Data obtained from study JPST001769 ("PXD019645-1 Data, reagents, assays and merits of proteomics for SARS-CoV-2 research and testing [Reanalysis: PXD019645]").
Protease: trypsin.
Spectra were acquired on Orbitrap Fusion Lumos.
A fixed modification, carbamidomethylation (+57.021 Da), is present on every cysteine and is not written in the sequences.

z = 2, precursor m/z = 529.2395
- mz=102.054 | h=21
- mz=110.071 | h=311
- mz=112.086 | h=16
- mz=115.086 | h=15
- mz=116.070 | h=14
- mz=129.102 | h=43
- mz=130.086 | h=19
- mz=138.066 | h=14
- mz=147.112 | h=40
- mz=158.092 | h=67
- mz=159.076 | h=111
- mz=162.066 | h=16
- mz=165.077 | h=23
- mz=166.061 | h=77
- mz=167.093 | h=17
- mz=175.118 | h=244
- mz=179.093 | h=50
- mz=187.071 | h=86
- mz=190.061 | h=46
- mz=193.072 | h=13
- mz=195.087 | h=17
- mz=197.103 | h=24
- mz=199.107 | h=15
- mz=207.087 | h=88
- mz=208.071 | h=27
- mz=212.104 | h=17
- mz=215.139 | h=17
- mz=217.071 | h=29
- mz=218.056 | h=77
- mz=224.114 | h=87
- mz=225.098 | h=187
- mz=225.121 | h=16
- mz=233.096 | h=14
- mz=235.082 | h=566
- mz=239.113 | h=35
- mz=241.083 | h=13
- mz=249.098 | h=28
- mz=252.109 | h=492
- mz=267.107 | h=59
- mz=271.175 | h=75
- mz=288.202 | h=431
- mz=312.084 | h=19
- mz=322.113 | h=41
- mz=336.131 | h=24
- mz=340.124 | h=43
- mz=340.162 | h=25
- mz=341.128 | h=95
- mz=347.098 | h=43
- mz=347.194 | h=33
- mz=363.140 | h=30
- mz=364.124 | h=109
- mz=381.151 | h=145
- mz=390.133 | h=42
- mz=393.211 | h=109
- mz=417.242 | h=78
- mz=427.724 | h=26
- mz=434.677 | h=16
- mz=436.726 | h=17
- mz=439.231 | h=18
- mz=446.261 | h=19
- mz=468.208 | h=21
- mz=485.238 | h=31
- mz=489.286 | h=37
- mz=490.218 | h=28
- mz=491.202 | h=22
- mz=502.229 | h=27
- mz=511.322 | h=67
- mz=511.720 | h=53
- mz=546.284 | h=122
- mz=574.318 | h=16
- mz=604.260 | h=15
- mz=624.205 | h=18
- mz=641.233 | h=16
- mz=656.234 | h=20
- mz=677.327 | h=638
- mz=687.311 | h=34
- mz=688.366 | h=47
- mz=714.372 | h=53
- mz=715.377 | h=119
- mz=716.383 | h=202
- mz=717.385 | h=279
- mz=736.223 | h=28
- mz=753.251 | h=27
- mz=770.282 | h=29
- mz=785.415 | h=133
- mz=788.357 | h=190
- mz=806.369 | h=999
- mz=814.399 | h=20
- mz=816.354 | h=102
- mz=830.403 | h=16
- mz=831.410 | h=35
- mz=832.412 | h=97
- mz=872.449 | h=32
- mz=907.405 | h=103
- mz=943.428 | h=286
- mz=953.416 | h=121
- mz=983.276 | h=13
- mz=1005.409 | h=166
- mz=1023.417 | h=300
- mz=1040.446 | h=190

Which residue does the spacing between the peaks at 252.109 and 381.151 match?
The residue matching the gap of 129.042 is glutamate (E), residue mass 129.043.

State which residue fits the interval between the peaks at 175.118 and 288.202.
Measured gap 113.084 versus residue mass 113.084: a match to leucine or isoleucine (L/I).

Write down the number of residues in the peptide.
Length: 8 residues.

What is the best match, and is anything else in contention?
NHEMEEIR (0.99)

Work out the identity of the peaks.
102.054 [imm(E)]; 110.071 [imm(H)]; 112.086 [imm(R-NH3)]; 158.092 [y1-NH3]; 175.118 [y1]; 224.114 [a2]; 235.082 [b2-NH3]; 239.113 [internal HE-CO]; 249.098 [internal HE-H2O]; 252.109 [b2]; 267.107 [internal HE]; 271.175 [y2-NH3]; 288.202 [y2]; 363.140 [b3-H2O]; 364.124 [b3-NH3]; 381.151 [b3]; 390.133 [internal EME]; 417.242 [y3]; 546.284 [y4]; 624.205 [b5-NH3]; 641.233 [b5]; 677.327 [y5]; 753.251 [b6-NH3]; 770.282 [b6]; 788.357 [y6-H2O]; 806.369 [y6]; 943.428 [y7]

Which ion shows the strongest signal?
m/z 806.369, ion y6, the last 6 residues (EMEEIR), charge 1+.

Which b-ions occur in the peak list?
b2, b3, b5 and b6.

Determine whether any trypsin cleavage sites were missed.
Count: 0.

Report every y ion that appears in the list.
y1, y2, y3, y4, y5, y6 and y7.